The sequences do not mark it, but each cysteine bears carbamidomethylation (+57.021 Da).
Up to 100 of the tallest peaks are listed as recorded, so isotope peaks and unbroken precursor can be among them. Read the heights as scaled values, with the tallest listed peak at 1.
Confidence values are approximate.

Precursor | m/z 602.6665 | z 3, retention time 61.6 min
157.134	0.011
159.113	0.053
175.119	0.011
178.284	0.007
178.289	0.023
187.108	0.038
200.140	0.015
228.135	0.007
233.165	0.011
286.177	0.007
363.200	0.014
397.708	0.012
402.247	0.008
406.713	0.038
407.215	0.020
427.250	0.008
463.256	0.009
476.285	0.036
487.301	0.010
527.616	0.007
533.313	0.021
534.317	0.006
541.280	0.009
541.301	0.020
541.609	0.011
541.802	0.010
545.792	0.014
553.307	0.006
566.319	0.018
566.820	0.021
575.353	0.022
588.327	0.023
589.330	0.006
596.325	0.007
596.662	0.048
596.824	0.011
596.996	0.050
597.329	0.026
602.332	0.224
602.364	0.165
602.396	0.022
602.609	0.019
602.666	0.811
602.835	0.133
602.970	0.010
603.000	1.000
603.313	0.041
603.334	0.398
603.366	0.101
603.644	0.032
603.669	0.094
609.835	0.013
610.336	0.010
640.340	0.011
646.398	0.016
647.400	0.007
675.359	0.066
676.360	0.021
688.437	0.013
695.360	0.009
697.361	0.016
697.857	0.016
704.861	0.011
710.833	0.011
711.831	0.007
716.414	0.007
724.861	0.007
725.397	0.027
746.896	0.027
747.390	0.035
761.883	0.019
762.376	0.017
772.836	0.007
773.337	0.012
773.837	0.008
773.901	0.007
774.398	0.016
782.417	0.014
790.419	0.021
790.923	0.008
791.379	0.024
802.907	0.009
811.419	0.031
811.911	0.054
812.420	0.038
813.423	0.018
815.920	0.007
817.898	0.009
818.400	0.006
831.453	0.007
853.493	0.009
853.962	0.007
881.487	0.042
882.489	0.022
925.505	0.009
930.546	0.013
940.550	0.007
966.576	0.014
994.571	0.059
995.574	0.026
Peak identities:
- 175.119: y1 +R
- 402.247: y3 +LN
- 588.327: y4 +W
- 675.359: y5 +S
- 406.713: y6²⁺ +H
- 925.505: y7 +I
- 463.256: y7²⁺
- 541.301: y9²⁺ +GV
- 853.962: y15²⁺
- 187.108: b2 +VS
- 725.397: b7
- 363.200: b7²⁺
- 782.417: b8 +G
- 881.487: b9 +V
- 994.571: b10 +I
- 566.319: b11²⁺ +H
- 609.835: b12²⁺ +S
- 397.708: y6-H2O²⁺
- 159.113: a2
- 853.493: a9
- 966.576: a10
- 596.662: precursor-H2O³⁺
- 602.666: precursor³⁺
- 407.215: y6²⁺ iso1
- 541.802: y9²⁺ iso1
- 566.820: b11²⁺ iso1
- 589.330: y4 iso1
- 596.996: precursor-H2O³⁺ iso1
- 597.329: precursor-H2O³⁺ iso2
- 603.000: precursor³⁺ iso1
- 603.334: precursor³⁺ iso2
- 603.669: precursor³⁺ iso3
- 610.336: b12²⁺ iso1
- 676.360: y5 iso1
- 882.489: b9 iso1
- 995.574: b10 iso1
Suggested sequence: VSLRPGDGVIHSWLNR
Posterior probability: 99%
Formula: C80H128N26O22 | Matched intensity: 67% | Bond coverage: 10 of 15 | Observed mass: 1804.978 Da

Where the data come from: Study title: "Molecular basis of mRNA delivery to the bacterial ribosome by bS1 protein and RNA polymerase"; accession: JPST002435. The biological material was derived from Escherichia coli. Sample conditions: fraction: peptide SEC fraction 11. The digest was prepared with trypsin. Acquisition: HCD on Orbitrap Fusion Lumos.